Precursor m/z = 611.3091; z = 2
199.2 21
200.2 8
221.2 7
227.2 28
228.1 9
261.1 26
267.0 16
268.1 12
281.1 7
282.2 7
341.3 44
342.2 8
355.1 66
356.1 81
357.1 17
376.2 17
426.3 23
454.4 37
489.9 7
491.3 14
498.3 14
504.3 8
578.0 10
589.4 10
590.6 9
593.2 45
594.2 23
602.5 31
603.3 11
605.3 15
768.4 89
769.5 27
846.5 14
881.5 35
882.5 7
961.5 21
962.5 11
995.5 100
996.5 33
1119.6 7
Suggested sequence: LLNLYNDN(deam)NK (95%)
Molecular formula: C53H84N14O19
Monoisotopic mass: 1220.6037 Da
Precursor mass error: -0.1 ppm
Matched intensity: 62%
Backbone bonds with an ion: 7 of 9
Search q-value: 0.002
Protein match: SWI/SNF chromatin-remodeling complex subunit SWI1 (SWI1, P09547)
Residues: 1088-1097
Taxon: Saccharomyces cerevisiae
Order not fixed by the main ion series: N9-K10
Annotation:
  995.5 y8
  768.4 y6
  341.3 b3
  454.4 b4
  881.5 y7
  996.5 y8 isotope
  602.5 parent-H2O 2+
  227.2 b2
  769.5 y6 isotope
  261.1 y2
  426.3 a4
  199.2 a2
  961.5 b8
  376.2 y3
  605.3 y5
  498.3 y8 2+
  846.5 b7
  491.3 y4
  962.5 b8 isotope
  882.5 y7 isotope

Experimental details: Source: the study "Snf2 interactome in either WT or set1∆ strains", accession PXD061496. Material from Saccharomyces cerevisiae was analysed. The study asks whether the histone H3K4 methyltransferase complex SET1C/COMPASS interacts with and methylates the SWI/SNF remodeler subunit Snf2 in vivo. GFP-tagged Snf2 was affinity-purified with GFP nanobodies from wild-type and set1 deletion yeast strains (three biological replicates each, plus untagged controls), and co-purifying proteins and modifications were identified by LC-MS/MS. For digestion, trypsin was used. The data come from Orbitrap Fusion. Expect fragment mass errors of up to 0.5 m/z.